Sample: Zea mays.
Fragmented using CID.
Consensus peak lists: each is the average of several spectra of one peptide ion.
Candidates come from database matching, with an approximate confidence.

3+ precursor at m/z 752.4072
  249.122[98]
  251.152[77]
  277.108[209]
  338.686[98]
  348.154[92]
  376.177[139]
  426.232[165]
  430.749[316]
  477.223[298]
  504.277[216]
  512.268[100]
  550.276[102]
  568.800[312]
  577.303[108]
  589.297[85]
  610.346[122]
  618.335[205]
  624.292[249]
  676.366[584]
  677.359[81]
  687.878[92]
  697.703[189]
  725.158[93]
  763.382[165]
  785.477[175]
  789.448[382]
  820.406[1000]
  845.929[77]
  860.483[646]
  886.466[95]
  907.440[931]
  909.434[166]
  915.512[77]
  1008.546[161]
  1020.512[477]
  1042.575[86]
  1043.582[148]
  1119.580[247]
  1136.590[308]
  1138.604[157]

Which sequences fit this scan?
HLPTGAVLAFEVLSPVFTN[Deamidated]GGK
ID confidence: very strong

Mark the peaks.
  820.41 y8
  907.44 y9
  860.48 b9
  676.37 b7
  1020.51 y10
  789.45 b8
  430.75 b9++
  568.80 b11++
  1136.59 b11
  477.22 y5
  624.29 y6
  1119.58 y11
  504.28 b10++
  618.34 b12++
  426.23 internal-PTGAV
  376.18 y4
  577.30 b6
  249.12 internal-FT
  338.69 b7++
  348.15 internal-AFE
  677.36 b7 isotope